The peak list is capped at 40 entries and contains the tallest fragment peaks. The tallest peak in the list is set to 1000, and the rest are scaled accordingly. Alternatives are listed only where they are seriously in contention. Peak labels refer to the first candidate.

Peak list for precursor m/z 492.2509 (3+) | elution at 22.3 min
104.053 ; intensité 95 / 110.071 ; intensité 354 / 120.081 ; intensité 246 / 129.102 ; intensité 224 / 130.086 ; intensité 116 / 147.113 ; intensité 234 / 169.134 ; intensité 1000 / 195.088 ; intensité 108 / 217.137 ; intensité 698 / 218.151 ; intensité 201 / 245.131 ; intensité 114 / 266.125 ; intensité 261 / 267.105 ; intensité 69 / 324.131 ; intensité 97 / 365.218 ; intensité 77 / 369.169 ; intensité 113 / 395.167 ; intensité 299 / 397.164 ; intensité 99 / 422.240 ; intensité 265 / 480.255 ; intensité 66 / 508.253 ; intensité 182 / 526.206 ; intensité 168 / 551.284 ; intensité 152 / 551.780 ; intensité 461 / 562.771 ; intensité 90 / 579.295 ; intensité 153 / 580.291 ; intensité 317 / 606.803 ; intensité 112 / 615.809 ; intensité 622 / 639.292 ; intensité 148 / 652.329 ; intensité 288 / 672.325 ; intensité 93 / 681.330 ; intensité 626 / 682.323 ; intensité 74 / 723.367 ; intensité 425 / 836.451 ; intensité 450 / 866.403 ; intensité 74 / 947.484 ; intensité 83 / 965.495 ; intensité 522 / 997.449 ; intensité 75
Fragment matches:
y1 +K	147.113
y2 +A	218.151
y3 +F	365.218
y4 +G	422.240
y5 +E	551.284
y6 +T	652.329
y7 +A	723.367
y8 +L	836.451
y9 +E	965.495
y10++ +H	551.780
y11++ +G	580.291
y12++ +A	615.809
y13++ +M	681.330
b2 +LM	245.131
b6	639.292
y1-H2O	129.102
y1-NH3	130.086
y9-H2O	947.484
y12-H2O++	606.803
y13-H2O++	672.325
a2	217.137
internal-GH	195.088
internal-AGH	266.125
internal-GHE	324.131
internal-AGHE	395.167
internal-MAGH	397.164
imm. M	104.053
imm. H	110.071
imm. F	120.081
Best candidate: LMAGHELATEGFAK, 99%
Mods: none
Formula: C65H103N17O20S
Theoretical neutral mass: 1473.7286 Da
Error: +1.5 ppm
Matched intensity: 79%
Backbone bonds with an ion: 13 of 13
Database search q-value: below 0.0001
Organism: Akkermansia muciniphila
Order not fixed by the main ion series: none

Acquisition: Taxonomy: Akkermansia muciniphila ATCC BAA-835. The sample: strain: MucT (ATCC BAA-835); material: cells; medium: basal medium; treatment: vehicle control; time: 12 h. Digestion of the proteins employed trypsin. The fragmentation method was HCD, and the measurements were made on Orbitrap Exploris 480.